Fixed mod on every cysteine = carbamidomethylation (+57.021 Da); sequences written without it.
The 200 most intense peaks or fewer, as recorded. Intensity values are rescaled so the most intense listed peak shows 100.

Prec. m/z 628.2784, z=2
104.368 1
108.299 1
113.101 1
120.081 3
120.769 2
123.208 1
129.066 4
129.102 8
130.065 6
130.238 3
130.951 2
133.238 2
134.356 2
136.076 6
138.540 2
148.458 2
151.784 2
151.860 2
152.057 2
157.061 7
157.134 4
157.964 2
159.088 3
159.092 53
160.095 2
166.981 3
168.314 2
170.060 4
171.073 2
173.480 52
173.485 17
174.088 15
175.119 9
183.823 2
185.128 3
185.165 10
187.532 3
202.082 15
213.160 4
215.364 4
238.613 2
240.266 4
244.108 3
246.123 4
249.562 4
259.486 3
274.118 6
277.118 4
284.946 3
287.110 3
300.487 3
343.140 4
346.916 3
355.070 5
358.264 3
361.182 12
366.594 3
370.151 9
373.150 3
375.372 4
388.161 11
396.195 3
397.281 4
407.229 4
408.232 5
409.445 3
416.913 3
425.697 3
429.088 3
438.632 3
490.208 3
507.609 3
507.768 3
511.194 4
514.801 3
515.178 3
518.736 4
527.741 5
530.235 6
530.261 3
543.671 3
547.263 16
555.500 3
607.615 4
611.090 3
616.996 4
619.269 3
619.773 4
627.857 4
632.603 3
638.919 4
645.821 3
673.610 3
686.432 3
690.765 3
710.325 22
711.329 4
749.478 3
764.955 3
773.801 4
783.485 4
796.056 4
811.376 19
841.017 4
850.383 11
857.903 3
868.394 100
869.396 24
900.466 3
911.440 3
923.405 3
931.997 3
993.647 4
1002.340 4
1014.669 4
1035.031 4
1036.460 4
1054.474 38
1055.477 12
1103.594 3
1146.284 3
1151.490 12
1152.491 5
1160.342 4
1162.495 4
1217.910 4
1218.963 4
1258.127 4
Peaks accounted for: 175.12 [y1+ +R], 361.18 [y3+ +GE], 547.26 [y4+ +W], 710.33 [y5+ +Y], 811.38 [y6+ +T], 868.39 [y7+ +G], 1054.47 [y8+ +W], 527.74 [y8++], 202.08 [b2+ +NS], 388.16 [b3+ +W], 530.24 [y4-NH3+], 850.38 [y7-H2O+], 425.70 [y7-H2O++], 1036.46 [y8-H2O+], 518.74 [y8-H2O++], 370.15 [b3-H2O+], 174.09 [a2+], 619.27 [parent-H2O++], 244.11 [int WG], 246.12 [int SW-CO], 274.12 [int SW], 373.15 [int WGE], 136.08 [immonium Y], 159.09 [immonium W], 160.10 [immonium W 13C], 619.77 [parent-H2O++ 13C], 711.33 [y5+ 13C], 869.40 [y7+ 13C], 1055.48 [y8+ 13C]
Proposed sequence: NSWGTYWGER [0.99]
Modifications: none | Formula: C57H74N16O17 | Calculated mass: 1254.5418 Da | Mass error: +0.4 ppm | Share of listed intensity explained: 51% | Bond coverage: 7 of 9 | Protein match: Peptidase C1A papain C-terminal domain-containing protein (CHLRE_02g119900v5, A0A2K3E3Q4) | Position in protein: 278-287

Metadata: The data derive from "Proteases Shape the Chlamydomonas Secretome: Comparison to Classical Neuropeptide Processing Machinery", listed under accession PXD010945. Sample species: Chlamydomonas reinhardtii. Recorded for this sample: material: soluble secretome of mating gametes; extract: SDS-PAGE gel slice, tryptic digest. The digest was prepared with trypsin. Instrument: Orbitrap Fusion; fragmentation: HCD.